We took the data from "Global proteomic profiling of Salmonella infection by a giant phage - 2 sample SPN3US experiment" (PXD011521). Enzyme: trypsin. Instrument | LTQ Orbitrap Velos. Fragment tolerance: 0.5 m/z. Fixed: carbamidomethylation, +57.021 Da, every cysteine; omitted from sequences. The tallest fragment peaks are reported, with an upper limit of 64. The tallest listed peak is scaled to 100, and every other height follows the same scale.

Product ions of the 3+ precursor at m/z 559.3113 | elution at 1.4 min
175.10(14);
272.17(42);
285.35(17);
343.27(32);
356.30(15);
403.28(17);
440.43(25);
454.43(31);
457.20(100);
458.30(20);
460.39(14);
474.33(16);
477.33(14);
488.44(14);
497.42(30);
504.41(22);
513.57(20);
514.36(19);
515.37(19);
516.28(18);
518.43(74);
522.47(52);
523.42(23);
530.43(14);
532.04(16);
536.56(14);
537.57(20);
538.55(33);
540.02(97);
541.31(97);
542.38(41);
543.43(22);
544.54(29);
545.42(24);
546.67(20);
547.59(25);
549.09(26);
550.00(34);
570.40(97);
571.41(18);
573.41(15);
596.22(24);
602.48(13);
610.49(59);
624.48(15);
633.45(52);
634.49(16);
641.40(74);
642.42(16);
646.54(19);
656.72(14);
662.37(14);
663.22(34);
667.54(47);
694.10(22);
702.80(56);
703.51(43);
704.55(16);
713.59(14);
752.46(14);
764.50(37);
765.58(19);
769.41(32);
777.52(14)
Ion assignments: 175.10 [y1+ +R]; 272.17 [y2+ +P]; 343.27 [y3+ +A]; 457.20 [y4+ +N]; 570.40 [y5+ +I]; 641.40 [y6+ +A]; 769.41 [y7+ +Q]; 522.47 [y9++ +ME[Methyl]]; 713.59 [y13++]; 477.33 [b4+]; 633.45 [b6+ +GV]; 764.50 [b7+ +M]; 454.43 [b8++ +E[Methyl]]; 518.43 [b9++ +Q]; 610.49 [b11++ +AI]; 667.54 [b12++ +N]; 702.80 [b13++ +A]; 694.10 [b13-H2O++]; 458.30 [y4+ M+1]; 571.41 [y5+ M+1]; 634.49 [b6+ M+1]; 642.42 [y6+ M+1]; 765.58 [b7+ M+1]
Match: LHILGVME[Methyl]QAINAPR
Confidence: probable, 90%
Mods: methylation on E8
Precursor error: -7.1 ppm
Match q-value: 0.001
Observed mass: 1674.912 Da
Residues whose order the peaks leave open: L1-H2, G5-V6